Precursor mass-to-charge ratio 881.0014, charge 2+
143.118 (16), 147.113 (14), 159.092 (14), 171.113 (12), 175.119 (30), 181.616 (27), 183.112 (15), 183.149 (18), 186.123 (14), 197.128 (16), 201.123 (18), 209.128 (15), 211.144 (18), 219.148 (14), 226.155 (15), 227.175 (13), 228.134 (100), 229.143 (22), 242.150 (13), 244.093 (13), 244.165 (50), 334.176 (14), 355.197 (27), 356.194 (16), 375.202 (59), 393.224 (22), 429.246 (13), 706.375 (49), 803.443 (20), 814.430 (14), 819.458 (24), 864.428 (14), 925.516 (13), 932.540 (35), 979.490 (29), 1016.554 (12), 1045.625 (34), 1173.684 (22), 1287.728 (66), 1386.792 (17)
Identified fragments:
ion	m/z
y1 +K	147.11
y2 +P	244.17
y6	706.38
y7 +L	819.46
y8 +L	932.54
y9 +L	1045.63
y10 +Q	1173.68
y11 +N	1287.73
y12 +V	1386.79
b2 +LN	228.13
b3 +F	375.20
y2-H2O	226.16
y3-H2O	355.20
b8-NH3	925.52
internal LG-CO	143.12
internal LG	171.11
internal LL	227.18
internal QL	242.15
internal LGY	334.18
internal NQL	356.19
Rank 1: LNFVNQLLLGYIEPK
Certainty: 99%
PTMs: none
Cleavages seen: 10 of 14
Protein's organism: Drosophila melanogaster
Precursor neutral mass: 1759.988 Da

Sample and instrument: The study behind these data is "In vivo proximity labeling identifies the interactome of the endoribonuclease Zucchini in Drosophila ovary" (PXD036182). organism=Drosophila melanogaster. Sample conditions: material: ovary; genotype: transgenic Zucchini-TurboID; treatment: bait: Zucchini-TurboID; extract: streptavidin-enriched biotinylated peptides. Peptides were produced with trypsin as the protease. The mass spectrometer used was Orbitrap Eclipse, with HCD as the fragmentation method.